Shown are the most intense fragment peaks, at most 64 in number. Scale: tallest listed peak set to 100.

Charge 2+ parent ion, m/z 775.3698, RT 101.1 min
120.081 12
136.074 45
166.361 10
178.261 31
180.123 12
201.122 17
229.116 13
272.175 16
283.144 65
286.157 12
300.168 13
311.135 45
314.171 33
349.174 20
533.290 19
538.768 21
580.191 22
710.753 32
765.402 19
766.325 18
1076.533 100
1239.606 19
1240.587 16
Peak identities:
y6+	765.40
y9+	1076.53
y9++	538.77
y10+	1239.61
b2+	311.14
a2+	283.14
F immonium	120.08
Y immonium	136.07
Interpretation: YFYPDVNDFTLR (0.90)
Modified residues: none; Formula: C74H100N16O21; Calculated mass: 1548.7249 Da; Explained intensity: 54%; Bond coverage: 3 of 11; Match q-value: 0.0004; Order not shown by the fragments: Y1-F2, P4-V6, N7-R12

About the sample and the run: The sample: organism: Saccharomyces cerevisiae. Enzymatic digestion was performed using trypsin. Fragmentation type: HCD.